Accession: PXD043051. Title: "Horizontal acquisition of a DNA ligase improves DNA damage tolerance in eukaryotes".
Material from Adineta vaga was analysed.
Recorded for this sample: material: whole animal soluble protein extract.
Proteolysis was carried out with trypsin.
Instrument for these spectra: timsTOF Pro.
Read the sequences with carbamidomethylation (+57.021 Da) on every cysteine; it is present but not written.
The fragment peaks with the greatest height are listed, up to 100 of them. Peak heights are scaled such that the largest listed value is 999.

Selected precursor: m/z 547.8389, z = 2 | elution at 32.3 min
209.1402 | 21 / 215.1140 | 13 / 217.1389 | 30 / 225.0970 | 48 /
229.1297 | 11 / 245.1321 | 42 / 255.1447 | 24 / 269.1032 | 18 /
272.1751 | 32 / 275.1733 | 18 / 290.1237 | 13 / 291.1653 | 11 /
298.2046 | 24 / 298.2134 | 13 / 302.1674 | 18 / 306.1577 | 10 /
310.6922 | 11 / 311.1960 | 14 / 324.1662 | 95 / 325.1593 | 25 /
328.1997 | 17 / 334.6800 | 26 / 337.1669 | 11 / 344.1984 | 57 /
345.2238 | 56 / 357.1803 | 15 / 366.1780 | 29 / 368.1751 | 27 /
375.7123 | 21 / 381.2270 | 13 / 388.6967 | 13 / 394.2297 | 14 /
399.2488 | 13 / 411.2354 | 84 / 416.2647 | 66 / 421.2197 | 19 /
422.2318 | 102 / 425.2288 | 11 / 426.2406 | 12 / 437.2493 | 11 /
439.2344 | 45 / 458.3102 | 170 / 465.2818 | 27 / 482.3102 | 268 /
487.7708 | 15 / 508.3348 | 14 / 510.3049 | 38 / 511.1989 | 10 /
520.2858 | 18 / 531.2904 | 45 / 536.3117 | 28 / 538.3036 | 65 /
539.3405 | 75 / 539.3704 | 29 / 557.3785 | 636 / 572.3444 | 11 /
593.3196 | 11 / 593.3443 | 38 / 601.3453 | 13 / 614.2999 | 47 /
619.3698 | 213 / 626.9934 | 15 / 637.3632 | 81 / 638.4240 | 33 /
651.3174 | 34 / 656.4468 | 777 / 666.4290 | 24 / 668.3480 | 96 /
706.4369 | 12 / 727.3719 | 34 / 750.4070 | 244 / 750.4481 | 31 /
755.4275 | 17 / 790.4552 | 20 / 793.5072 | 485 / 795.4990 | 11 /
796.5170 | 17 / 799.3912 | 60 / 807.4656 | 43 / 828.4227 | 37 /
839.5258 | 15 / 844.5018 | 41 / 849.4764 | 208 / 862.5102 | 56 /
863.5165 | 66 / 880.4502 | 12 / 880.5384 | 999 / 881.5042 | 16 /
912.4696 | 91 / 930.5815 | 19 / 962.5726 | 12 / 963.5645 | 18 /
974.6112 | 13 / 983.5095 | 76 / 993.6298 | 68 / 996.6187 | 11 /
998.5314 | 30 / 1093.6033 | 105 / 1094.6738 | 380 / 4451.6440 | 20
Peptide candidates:
  TISHVVIGLR - 99%
Chemical formula: C49H87N15O13; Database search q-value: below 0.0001; Source protein: RuvB-like helicase (EDS130_LOCUS11787, A0A816G2E6); Precursor neutral mass: 1093.663 Da; Order not fixed by the main ion series: L9-R10
Marked peaks: 225.0970: internal SH, 302.1674: b3+, 306.1577: internal SHV-H2O, 324.1662: internal SHV, 328.1997: y3-NH3+, 345.2238: y3+, 411.2354: a4+, 421.2197: b4-H2O+, 437.2493: internal ISHV, 439.2344: b4+, 458.3102: y4+, 510.3049: a5+, 520.2858: b5-H2O+, 538.3036: b5+, 557.3785: y5+, 637.3632: b6+, 656.4468: y6+, 750.4481: b7+, 793.5072: y7+, 807.4656: b8+, 862.5102: y8-H2O+, 863.5165: y8-NH3+, 880.5384: y8+, 993.6298: y9+, 1094.6738: precursor+
Likely also present: MIVMHPLPR/2 at m/z 547.31, with 245.1321: b2+, 344.1984: b3+, 482.3102: y4+, 619.3698: y5+, 750.4070: y6+, 849.4764: y7+